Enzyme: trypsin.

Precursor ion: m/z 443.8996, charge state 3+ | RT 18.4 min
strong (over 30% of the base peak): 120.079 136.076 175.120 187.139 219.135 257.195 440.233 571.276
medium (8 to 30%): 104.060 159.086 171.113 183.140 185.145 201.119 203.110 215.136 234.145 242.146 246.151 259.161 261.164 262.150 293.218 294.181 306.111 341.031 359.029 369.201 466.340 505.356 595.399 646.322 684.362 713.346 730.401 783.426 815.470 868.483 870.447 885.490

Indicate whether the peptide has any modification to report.
Yes, specifically oxidation on M3.

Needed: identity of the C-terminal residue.
Arginine, R.

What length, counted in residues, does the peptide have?
12 residues.

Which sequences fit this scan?
SAM[Oxidation]IQVLMAGHR (confidence 90%)

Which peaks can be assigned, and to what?
- 175.120: y1 +R
- 369.201: y3 +GH
- 440.233: y4 +A
- 571.276: y5 +M
- 684.362: y6 +L
- 783.426: y7 +V
- 306.111: b3 +SAM[Oxidation]
- 646.322: b6 +IQV

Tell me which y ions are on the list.
y1, y3, y4, y5, y6 and y7.

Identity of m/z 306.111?
The ion at m/z 306.111 is b3, corresponding to the first 3 residues (SAM), charge 1+.

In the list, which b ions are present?
b3 and b6.

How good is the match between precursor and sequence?
We calculate m/z 443.8970, so the error is +5.8 ppm.